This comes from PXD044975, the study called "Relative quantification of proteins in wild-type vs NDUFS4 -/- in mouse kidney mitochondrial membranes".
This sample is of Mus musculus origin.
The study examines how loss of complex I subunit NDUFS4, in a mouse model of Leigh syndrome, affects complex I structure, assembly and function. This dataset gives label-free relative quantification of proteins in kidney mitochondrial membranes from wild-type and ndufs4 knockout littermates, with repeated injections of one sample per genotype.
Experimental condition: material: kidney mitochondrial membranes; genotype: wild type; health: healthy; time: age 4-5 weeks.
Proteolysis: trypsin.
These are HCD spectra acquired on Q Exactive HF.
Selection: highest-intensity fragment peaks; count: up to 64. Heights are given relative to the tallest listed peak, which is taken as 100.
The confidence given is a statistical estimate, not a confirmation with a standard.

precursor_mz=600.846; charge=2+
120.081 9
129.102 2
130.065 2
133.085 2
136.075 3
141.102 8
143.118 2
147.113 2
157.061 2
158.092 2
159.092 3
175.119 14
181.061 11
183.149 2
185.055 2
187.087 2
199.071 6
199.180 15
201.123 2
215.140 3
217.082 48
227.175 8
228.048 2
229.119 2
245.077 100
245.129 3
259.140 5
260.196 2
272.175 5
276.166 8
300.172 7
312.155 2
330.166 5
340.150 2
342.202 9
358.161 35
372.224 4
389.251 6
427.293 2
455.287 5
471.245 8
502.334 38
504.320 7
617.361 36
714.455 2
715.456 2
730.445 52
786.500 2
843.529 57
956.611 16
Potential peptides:
- DEILIDILTR (confidence 0.99)
Chemical formula: C53H93N13O18 | Calculated mass: 1199.6762 Da | Matched intensity: 84% | Cleavages seen: 8 of 9 | Protein match: Hexokinase-1 (Hk1, P17710) | Taxon: Mus musculus | Cleavage: one end was not made by the enzyme | Order taken from the database: D1-E2
Peak labels: y1-NH3+ = 158.092; y1+ = 175.119; int(IL-CO) = 199.180; int(ID-CO) = 201.123; int(LT) = 215.140; a2+ = 217.082; int(IL) = 227.175; int(ID) = 229.119; b2+ = 245.077; y2-NH3+ = 259.140; y2+ = 276.166; a3+ = 330.166; b3-H2O+ = 340.150; int(LID) = 342.202; b3+ = 358.161; y3-NH3+ = 372.224; y3+ = 389.251; int(ILID) = 455.287; b4+ = 471.245; y4+ = 502.334; y5+ = 617.361; y6+ = 730.445; y7+ = 843.529; y8+ = 956.611